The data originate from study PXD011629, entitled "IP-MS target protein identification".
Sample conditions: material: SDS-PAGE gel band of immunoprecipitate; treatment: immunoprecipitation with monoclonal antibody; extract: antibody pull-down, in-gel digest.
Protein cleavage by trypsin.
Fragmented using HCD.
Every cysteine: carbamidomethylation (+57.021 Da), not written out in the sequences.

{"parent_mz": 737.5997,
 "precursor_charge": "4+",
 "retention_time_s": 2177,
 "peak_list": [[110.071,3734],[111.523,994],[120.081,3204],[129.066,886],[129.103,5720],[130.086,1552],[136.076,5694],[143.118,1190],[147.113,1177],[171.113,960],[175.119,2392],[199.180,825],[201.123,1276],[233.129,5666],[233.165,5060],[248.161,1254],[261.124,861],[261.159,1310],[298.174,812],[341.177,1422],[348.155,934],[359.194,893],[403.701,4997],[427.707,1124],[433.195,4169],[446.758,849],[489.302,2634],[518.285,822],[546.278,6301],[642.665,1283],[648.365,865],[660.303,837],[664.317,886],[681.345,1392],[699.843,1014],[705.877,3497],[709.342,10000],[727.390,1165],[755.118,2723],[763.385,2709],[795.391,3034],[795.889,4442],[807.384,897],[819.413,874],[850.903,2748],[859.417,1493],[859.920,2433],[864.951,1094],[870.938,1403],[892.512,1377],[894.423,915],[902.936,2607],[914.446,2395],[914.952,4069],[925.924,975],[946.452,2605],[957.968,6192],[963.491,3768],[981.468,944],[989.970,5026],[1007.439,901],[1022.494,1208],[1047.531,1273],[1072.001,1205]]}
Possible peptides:
* ASHHIYPYSSSQDDEEWLRPVM(ox)RK, probability 90%
Modifications: oxidation on M22
Molecular formula: C129H191N37O41S
Calculated monoisotopic mass: 2946.3719 Da
Mass error: -0.7 ppm
Bonds covered: 10 of 23
Protein: SWI/SNF complex subunit SMARCC1 (SMARCC1, Q92922)
Residues: 202-225
Neutral mass: 2946.370 Da
Assignments: 709.342 b6, 546.278 b5, 957.968 y16-CH4SO²⁺, 129.103 y1-H2O, 136.076 Y immonium, 989.970 y16²⁺, 403.701 b7²⁺, 795.889 y12²⁺ 13C, 433.195 b4, 914.952 y15-CH4SO²⁺ 13C, 110.071 H immonium, 795.391 y12²⁺, 850.903 y13-NH3²⁺, 902.936 y14²⁺, 946.452 y15²⁺, 859.920 y13²⁺ 13C, 914.446 y15-CH4SO²⁺, 130.086 y1-NH3, 859.417 y13²⁺, 870.938 y14-CH4SO²⁺, 681.345 a6, 147.113 y1, 348.155 PYS internal, 894.423 y14-NH3²⁺, 518.285 a5